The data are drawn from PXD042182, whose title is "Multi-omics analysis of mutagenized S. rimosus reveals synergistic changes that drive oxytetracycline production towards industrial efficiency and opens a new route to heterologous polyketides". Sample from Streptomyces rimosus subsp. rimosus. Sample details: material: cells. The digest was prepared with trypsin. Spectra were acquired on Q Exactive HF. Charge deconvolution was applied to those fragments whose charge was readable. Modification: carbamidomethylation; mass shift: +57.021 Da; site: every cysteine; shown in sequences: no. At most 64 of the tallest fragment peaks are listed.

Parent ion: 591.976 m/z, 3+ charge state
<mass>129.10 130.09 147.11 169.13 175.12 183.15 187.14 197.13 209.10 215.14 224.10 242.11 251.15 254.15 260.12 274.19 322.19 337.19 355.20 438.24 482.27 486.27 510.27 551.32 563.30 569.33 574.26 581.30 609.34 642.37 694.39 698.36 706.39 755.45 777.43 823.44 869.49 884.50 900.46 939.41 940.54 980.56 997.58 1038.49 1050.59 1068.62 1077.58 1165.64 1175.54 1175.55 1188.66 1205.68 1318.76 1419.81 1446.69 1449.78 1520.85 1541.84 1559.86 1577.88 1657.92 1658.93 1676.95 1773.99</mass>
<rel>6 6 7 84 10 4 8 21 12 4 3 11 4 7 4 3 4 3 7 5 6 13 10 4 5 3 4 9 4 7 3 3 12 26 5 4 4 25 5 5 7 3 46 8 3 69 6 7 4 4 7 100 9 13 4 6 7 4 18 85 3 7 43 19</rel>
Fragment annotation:
y1 175.12
a2 187.14
b2-H2O 197.13
b2 215.14
y4^2 260.12
y7 939.41
y8 1038.49
y9 1175.55
y12 1446.69
Putative IDs: {"ITISIAHVEYQTENR": "65%"}